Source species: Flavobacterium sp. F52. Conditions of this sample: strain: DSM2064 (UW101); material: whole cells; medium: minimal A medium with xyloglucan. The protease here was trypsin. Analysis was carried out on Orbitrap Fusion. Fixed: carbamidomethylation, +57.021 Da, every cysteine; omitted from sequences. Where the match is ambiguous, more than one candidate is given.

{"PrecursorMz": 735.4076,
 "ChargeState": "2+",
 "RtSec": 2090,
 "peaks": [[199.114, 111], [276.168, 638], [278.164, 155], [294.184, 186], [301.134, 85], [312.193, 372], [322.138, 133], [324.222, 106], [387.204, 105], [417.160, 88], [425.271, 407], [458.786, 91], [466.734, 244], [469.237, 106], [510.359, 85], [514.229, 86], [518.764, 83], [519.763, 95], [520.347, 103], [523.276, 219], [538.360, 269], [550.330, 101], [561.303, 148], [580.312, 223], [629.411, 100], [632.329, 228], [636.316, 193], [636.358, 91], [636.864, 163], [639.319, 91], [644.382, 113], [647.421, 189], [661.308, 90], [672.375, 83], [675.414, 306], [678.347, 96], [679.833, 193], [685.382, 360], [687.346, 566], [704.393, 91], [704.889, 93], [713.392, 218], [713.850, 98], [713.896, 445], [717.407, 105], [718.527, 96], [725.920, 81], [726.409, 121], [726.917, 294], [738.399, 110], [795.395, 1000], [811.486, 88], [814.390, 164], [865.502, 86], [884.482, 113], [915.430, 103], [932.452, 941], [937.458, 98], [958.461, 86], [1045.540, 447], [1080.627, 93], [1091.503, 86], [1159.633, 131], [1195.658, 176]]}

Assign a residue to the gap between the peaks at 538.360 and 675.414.
They sit 137.054 apart, and that matches histidine (H) (residue mass 137.059).

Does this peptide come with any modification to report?
The answer is no.

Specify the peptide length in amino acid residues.
13 residues long.

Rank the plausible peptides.
TPLLLHYAGLDTR (confident)

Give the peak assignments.
mz,ion
276.17,y(2)
561.30,y(5)
632.33,y(6)
795.40,y(7)
932.45,y(8)
466.73,y(8)++
1045.54,y(9)
523.28,y(9)++
636.36,y(11)++
312.19,b(3)
425.27,b(4)
538.36,b(5)
675.41,b(6)
915.43,y(8)-NH3
294.18,b(3)-H2O
520.35,b(5)-H2O
647.42,a(6)
726.41,prec-H2O++

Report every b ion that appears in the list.
b3, b4, b5 and b6.